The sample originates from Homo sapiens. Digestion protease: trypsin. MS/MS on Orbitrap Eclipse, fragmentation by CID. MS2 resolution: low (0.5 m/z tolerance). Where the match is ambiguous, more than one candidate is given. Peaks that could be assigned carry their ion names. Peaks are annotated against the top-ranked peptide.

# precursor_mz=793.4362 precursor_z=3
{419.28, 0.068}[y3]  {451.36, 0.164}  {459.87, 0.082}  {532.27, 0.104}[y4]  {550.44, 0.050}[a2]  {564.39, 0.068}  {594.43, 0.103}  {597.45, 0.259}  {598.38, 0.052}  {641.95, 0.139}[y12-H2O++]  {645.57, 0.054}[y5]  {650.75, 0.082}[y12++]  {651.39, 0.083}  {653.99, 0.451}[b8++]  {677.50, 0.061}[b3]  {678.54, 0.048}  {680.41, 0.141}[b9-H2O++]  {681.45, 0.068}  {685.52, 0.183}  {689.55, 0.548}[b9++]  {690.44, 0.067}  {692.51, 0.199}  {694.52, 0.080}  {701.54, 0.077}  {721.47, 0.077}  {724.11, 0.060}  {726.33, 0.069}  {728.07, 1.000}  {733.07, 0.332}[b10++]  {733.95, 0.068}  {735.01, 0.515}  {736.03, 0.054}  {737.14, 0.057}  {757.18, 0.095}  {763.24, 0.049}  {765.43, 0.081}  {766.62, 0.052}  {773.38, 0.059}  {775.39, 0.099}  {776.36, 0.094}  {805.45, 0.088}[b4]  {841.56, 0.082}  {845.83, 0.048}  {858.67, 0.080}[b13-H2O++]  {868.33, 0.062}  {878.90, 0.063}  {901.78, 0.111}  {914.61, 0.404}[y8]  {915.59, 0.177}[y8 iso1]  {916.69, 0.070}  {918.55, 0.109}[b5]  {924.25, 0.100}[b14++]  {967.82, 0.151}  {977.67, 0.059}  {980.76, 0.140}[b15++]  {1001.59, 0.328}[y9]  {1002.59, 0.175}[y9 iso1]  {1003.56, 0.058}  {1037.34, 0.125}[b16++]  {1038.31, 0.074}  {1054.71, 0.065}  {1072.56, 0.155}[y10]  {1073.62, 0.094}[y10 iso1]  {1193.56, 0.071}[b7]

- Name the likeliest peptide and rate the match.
  [TMTpro]-IC[Carbamidomethyl]VQLC[Carbamidomethyl]DLASPTALLIMR [confident, 99%]